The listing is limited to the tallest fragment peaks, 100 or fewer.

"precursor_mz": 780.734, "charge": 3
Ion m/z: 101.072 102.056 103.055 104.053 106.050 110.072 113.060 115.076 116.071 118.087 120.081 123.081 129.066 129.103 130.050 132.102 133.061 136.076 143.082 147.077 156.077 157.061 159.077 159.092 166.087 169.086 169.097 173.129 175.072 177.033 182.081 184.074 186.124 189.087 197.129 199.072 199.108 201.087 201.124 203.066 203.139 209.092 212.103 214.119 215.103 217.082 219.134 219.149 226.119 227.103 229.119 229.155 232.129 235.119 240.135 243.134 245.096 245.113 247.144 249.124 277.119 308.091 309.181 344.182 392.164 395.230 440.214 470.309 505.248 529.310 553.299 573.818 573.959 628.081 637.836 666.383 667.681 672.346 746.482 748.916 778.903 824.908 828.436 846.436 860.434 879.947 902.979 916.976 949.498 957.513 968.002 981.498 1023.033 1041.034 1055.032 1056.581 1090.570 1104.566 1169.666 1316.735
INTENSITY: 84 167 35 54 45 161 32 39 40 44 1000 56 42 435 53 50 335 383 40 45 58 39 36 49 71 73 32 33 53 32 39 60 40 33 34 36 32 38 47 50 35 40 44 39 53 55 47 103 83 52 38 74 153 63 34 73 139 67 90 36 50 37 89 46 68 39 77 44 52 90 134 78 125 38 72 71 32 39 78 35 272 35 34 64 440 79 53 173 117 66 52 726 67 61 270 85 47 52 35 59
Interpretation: GTVQRTGRTGM[+15.9949]LPANYIEFVN - 0.90
Modified residues: oxidation on M11
Elemental formula: C101H162N30O32S
Cleavages seen: 8 of 20
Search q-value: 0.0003
Protein match: LIM zinc-binding domain-containing Nebulette (Nebl, Q9DC07)
Protein's organism: Mus musculus
Observed mass: 2339.180 Da
Residues the ladder does not order: G1-T2, V3-L12, P13-N15
Marked peaks: 101.07 (Imm-Q), 102.06 (Imm-E), 104.05 (Imm-M), 120.08 (Imm-F), 133.06 (y1), 136.08 (Imm-Y), 159.08 (b2), 169.10 (internal-PA), 173.13 (internal-TV-28), 201.12 (internal-TV), 214.12 (y2-18), 215.10 (y2-17), 219.15 (internal-FV-28), 232.13 (y2), 240.14 (b3-18), 243.13 (internal-IE), 247.14 (internal-FV), 249.12 (internal-EF-28), 277.12 (internal-EF), 637.84 (b12^2+), 778.90 (b15^2+), 860.43 (b16^2+), 916.98 (b17^2+), 981.50 (b18^2+), 1055.03 (b19^2+), 1104.57 (b20^2+)

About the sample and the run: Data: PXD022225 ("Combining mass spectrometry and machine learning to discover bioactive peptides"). Source species: Mus musculus. The samples were not digested with a protease. Fragmentation method: HCD.